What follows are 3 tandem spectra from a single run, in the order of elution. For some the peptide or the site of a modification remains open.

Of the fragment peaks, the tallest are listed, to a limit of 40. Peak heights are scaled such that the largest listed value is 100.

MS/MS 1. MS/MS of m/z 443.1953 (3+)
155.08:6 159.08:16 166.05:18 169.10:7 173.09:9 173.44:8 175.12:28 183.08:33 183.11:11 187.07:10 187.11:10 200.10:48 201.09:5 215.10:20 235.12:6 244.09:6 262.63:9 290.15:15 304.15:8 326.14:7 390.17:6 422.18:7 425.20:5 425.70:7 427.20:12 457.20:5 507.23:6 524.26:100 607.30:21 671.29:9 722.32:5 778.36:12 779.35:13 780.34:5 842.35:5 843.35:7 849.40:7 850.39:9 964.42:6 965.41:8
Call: AQVDAGN[Deamidated]M[Oxidation]PHDR
Posterior probability: 40%
Next best: none close
Explained peaks:
155.08 6 n/a
159.08 16 internal DA-CO
166.05 18 n/a
169.10 7 n/a
173.09 9 n/a
173.44 8 n/a
175.12 28 y1
183.08 33 b2-NH3
183.11 11 n/a
187.07 10 internal DA
187.11 10 internal VD-CO
200.10 48 b2
201.09 5 n/a
215.10 20 internal VD
235.12 6 internal PH
244.09 6 internal DAG
262.63 9 y4²⁺
290.15 15 y2
304.15 8 n/a
326.14 7 n/a
390.17 6 y7-CH4SO²⁺
422.18 7 y7²⁺
425.20 5 n/a
425.70 7 n/a
427.20 12 y3
457.20 5 n/a
507.23 6 y4-NH3
524.26 100 y4
607.30 21 y5-CH4SO
671.29 9 y5
722.32 5 y6-CH4SO
778.36 12 n/a
779.35 13 n/a
780.34 5 n/a
842.35 5 n/a
843.35 7 y7
849.40 7 n/a
850.39 9 n/a
964.42 6 n/a
965.41 8 y9-CH4SO

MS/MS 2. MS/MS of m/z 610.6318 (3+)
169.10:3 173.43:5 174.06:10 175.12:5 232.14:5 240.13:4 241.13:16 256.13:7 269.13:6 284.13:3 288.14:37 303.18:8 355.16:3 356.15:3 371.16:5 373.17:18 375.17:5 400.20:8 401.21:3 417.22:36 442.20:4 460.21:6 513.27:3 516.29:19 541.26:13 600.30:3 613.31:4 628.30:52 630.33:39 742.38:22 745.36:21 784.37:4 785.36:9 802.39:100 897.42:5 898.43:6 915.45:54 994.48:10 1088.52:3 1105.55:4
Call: KEDPASPW[Trp->Kynurenin]LGDNVNAGR
Posterior probability: 90%
Next best: none close
Explained peaks:
169.10 3 internal PA
173.43 5 n/a
174.06 10 n/a
175.12 5 y1
232.14 5 y2
240.13 4 b2-H2O
241.13 16 n/a
256.13 7 internal PAS
269.13 6 n/a
284.13 3 internal DPA
288.14 37 internal PW[Trp->Kynurenin]
303.18 8 y3
355.16 3 b3-H2O
356.15 3 b3-NH3
371.16 5 internal DPAS
373.17 18 b3
375.17 5 internal SPW[Trp->Kynurenin]
400.20 8 y4-NH3
401.21 3 n/a
417.22 36 y4
442.20 4 n/a
460.21 6 n/a
513.27 3 a5
516.29 19 y5
541.26 13 b5
600.30 3 a6
613.31 4 y6-NH3
628.30 52 b6
630.33 39 y6
742.38 22 n/a
745.36 21 y7
784.37 4 y8-H2O
785.36 9 y8-NH3
802.39 100 y8
897.42 5 b8-H2O
898.43 6 n/a
915.45 54 precursor²⁺
994.48 10 n/a
1088.52 3 y10-NH3
1105.55 4 y10

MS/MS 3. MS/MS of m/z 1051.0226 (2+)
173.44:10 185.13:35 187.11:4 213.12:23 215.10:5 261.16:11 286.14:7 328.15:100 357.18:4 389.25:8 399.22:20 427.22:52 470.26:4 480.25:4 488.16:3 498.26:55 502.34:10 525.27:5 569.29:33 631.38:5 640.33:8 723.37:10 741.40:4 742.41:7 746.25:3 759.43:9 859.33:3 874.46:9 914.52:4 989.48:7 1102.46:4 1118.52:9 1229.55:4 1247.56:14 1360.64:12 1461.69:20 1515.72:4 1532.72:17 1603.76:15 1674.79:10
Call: [Delta:H(2)C(2)]-SVDVAAATLEEDDQELKNK
Posterior probability: 90%
Next best: none close
Explained peaks:
173.44 10 n/a
185.13 35 a2
187.11 4 internal VD-CO
213.12 23 b2
215.10 5 internal VD
261.16 11 y2
286.14 7 internal DVA
328.15 100 b3
357.18 4 n/a
389.25 8 y3
399.22 20 a4
427.22 52 b4
470.26 4 a5
480.25 4 b5-H2O
488.16 3 internal EDDQ
498.26 55 b5
502.34 10 y4
525.27 5 n/a
569.29 33 b6
631.38 5 y5
640.33 8 b7
723.37 10 b8-H2O
741.40 4 n/a
742.41 7 y6-NH3
746.25 3 n/a
759.43 9 y6
859.33 3 n/a
874.46 9 y7
914.52 4 n/a
989.48 7 y8
1102.46 4 n/a
1118.52 9 y9
1229.55 4 y10-H2O
1247.56 14 y10
1360.64 12 y11
1461.69 20 y12
1515.72 4 y13-NH3
1532.72 17 y13
1603.76 15 y14
1674.79 10 y15

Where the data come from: Sample source (organism): Fusobacterium nucleatum subsp. nucleatum ATCC 23726. Proteins alkylated, acetone precipitated and trypsin digested; peptides desalted and analysed by nano LC-MS/MS on an Orbitrap Fusion with PicoView ion source. Conditions of this sample: strain: ATCC 23726. Proteins were digested with trypsin. For these measurements the instrument was Orbitrap Fusion and fragmentation was done by HCD.